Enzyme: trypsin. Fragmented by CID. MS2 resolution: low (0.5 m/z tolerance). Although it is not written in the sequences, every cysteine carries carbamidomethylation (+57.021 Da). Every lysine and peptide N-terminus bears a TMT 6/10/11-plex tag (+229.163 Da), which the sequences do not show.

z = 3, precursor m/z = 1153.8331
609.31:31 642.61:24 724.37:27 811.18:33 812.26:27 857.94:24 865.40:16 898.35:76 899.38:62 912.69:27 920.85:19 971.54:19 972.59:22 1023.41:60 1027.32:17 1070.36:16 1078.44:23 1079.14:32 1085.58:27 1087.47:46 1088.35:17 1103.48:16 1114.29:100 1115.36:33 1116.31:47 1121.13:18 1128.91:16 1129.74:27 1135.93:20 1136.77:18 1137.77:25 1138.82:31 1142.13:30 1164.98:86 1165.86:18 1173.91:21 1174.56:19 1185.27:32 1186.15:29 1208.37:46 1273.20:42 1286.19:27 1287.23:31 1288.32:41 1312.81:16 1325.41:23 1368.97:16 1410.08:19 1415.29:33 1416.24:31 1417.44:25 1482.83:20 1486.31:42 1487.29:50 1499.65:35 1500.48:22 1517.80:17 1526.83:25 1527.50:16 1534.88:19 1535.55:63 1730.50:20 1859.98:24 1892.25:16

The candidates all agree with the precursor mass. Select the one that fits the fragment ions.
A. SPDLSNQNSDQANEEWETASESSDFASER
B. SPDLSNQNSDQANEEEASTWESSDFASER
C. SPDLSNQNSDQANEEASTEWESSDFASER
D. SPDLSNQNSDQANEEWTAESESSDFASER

Answer: A
Ion types: b and y; matched: 18 for A, 15 for B, 15 for C and 16 for D.

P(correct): 99%
Peaks accounted for: y(10) at 1114.29; y(8) at 898.35; b(26)²⁺ at 1535.55; y(18)²⁺ or b(16)²⁺ at 1023.41; b(17)²⁺ at 1087.47; b(12) at 1486.31; b(25)²⁺ at 1499.65; y(10)+i at 1115.36; y(13) at 1415.29; y(7) at 811.18; y(11) at 1185.27; b(10) at 1287.23; y(13)+i at 1416.24; y(5) at 609.31; y(11)+i at 1186.15; y(12) at 1286.19; b(8) at 1085.58; b(18)²⁺ at 1137.77; b(22)²⁺ at 1325.41; b(17)-H2O²⁺ or y(19)-NH3²⁺ at 1078.44; b(19)²⁺ at 1173.91; y(15) at 1730.50; b(15)-H2O²⁺ at 920.85; y(9) at 1027.32; b(23)²⁺ at 1368.97; b(14)²⁺ at 865.40; b(18)-H2O²⁺ at 1128.91